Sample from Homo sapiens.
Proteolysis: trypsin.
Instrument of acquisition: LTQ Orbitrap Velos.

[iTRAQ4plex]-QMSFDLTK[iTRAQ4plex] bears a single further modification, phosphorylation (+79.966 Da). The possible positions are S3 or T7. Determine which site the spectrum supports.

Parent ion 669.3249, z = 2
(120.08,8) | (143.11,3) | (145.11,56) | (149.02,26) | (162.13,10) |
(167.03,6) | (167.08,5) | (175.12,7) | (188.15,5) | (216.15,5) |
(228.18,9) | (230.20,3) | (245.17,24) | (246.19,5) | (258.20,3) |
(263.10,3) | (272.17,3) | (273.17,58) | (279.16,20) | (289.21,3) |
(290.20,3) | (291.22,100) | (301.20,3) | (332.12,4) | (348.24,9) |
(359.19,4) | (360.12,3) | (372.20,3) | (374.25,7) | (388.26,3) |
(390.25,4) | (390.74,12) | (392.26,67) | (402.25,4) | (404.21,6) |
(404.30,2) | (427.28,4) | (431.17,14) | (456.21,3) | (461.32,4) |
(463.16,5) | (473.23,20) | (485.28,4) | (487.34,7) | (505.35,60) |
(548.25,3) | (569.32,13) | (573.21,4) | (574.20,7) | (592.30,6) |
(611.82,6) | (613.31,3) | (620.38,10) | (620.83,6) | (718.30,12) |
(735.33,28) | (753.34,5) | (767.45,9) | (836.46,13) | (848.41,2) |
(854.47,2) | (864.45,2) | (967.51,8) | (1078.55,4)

It is on S3, making the peptide [iTRAQ4plex]-QMS[Phospho]FDLTK[iTRAQ4plex]. S3 accounts for y2 at 392.26, y3 at 505.35 and y5 at 767.45, which T7 cannot do.

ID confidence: secure, 99%
Peak labels: 291.22 [y1]; 392.26 [y2]; 505.35 [y3]; 273.17 [b1]; 145.11 [intact tag]; 735.33 [b5-H3PO4]; 245.17 [a1]; 473.23 [b3-H3PO4]; 836.46 [y6-H3PO4]; 767.45 [y5]; 120.08 [imm(F)]; 967.51 [y7-H3PO4]; 487.34 [y3-H2O]; 374.25 [y2-H2O]; 404.21 [b2]; 263.10 [int FD]; 848.41 [b6-H3PO4]